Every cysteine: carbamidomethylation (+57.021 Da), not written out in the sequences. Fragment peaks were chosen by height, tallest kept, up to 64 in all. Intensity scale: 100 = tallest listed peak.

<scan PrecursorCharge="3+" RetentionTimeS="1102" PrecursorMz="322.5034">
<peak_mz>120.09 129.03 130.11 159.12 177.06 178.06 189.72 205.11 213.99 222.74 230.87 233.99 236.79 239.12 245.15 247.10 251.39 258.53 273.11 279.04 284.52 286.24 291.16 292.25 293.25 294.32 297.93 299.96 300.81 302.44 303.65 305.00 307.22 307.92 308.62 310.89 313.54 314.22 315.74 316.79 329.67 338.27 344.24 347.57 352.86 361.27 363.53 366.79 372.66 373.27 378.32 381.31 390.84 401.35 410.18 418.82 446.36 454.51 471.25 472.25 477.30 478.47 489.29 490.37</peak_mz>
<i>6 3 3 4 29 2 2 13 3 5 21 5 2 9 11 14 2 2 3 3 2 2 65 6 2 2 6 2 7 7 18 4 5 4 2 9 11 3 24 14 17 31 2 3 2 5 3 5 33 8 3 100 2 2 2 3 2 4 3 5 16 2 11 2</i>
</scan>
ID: GFRQWGSK
Probability correct: 0.99
Mods: none | Formula: C44H64N14O11 | Theoretical neutral mass: 964.4879 Da | Bonds covered: 4 of 7 | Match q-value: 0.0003 | Source protein: Transketolase (tkt, P45694) | Location: 90-97 | Taxon: Bacillus subtilis | Neutral mass: 964.488 Da
What each peak is:
  120.09 imm(F)
  159.12 imm(W)
  177.06 a2
  205.11 b2
  239.12 y4++
  245.15 b4++
  291.16 y3
  303.65 y5++ or y7+++
  338.27 b5++
  361.27 b3
  381.31 y6++
  477.30 y4
  478.47 y4 iso1
  489.29 b4
  490.37 b4 iso1

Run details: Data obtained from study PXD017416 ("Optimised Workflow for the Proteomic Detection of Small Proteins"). The sample derives from Bacillus subtilis subsp. subtilis str. 168. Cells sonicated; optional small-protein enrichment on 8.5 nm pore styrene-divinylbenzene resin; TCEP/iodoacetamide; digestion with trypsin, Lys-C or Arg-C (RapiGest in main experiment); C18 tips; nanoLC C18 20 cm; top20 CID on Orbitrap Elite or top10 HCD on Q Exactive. Conditions of this sample: strain: 168 trp+; material: cells; extract: Lys-C digest; method: LTQ Orbitrap Elite, CID. Proteolytic enzyme: trypsin. The method of fragmentation was CID. The fragment scans are low resolution (about ±0.5 m/z).